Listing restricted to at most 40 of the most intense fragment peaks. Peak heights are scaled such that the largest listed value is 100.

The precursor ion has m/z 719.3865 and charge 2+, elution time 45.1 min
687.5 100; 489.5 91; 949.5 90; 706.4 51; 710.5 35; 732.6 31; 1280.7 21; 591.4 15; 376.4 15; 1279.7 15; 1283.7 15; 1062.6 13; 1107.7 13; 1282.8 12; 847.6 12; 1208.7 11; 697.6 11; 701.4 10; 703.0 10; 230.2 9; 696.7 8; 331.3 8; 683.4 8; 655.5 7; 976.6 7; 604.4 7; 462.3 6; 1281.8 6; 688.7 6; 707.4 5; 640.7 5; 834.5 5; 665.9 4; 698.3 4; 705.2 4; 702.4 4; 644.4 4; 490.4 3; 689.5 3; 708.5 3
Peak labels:
331.3 → b1
376.4 → y1
462.3 → b2
489.5 → y2
490.4 → y2 iso1
591.4 → b3
604.4 → y3
706.4 → b4
707.4 → b4 iso1
710.5 → precursor-H2O++
732.6 → y4
834.5 → b5
847.6 → y5
949.5 → b6
976.6 → y6
1062.6 → b7
1107.7 → y7
Putative peptide: (+229.16)-TMEDQDLK(+229.16) (99%)
Mods: a TMT 6/10/11-plex tag on the N-terminus and a TMT 6/10/11-plex tag on K8 | Molecular formula: C55[13C]8H106N12[15N]2O21S | Cleavages seen: 7 of 7 | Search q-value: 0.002 | Neutral mass: 1436.758 Da | Residues the ladder does not order: none

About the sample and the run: Sample species: Homo sapiens. Sample conditions: run type: fraction series; strain: Jurkat; material: cells; health: T-cell acute lymphoblastic leukemia cell line; time: 4 hours; tmt channels: vehicle (DMSO) x3, ALV1 1 µM, ALV2 1 µM; fraction: 18. Digested with trypsin. Fragmentation was carried out by CID, with Orbitrap Fusion Lumos as the instrument. The fragment scans are low resolution (about ±0.5 m/z).